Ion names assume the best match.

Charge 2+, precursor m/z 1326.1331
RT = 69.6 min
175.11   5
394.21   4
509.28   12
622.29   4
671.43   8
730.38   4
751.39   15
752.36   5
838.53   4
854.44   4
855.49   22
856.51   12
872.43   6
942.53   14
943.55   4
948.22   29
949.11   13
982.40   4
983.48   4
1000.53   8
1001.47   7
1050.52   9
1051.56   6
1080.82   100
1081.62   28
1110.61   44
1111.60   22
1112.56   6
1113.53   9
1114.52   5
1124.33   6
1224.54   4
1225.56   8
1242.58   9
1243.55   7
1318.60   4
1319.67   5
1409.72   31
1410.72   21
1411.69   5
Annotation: 175.11: y1 +R, 671.43: y6, 855.49: y8 +PS, 942.53: y9 +S, 1110.61: y11 +PA, 1409.72: y14 +PSD, 1080.82: y20++, 1124.33: y21++ +S, 872.43: b8, 1000.53: b9 +Q, 1113.53: b10 +L, 1242.58: b11 +E, 838.53: y8-NH3, 854.44: b8-H2O, 982.40: b9-H2O, 1224.54: b11-H2O, 856.51: y8 13C, 943.55: y9 13C, 1111.60: y11 13C, 1114.52: b10 13C, 1243.55: b11 13C, 1410.72: y14 13C
Peptide matches: {"STTDSPPWQLEPSDPASPSPSQALR": "very strong, 99%"}
Formula: C114H175N31O42
Share of listed intensity explained: 68%
Order not fixed by the main ion series: S1-D4, P6-W8, P12-D14, P15-A16, P18-S19, P20-L24

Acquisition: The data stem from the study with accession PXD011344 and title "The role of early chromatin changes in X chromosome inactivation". Taxon: Mus musculus. Recorded for this sample: strain: TX1072 female embryonic stem cell line or derived clone; material: embryonic stem cell nuclear extract; extract: anti-FLAG immunoprecipitation, on-bead digest. Protein cleavage by trypsin. Recorded with HCD fragmentation (instrument: Orbitrap Fusion). MS2 resolution: low (0.5 m/z tolerance).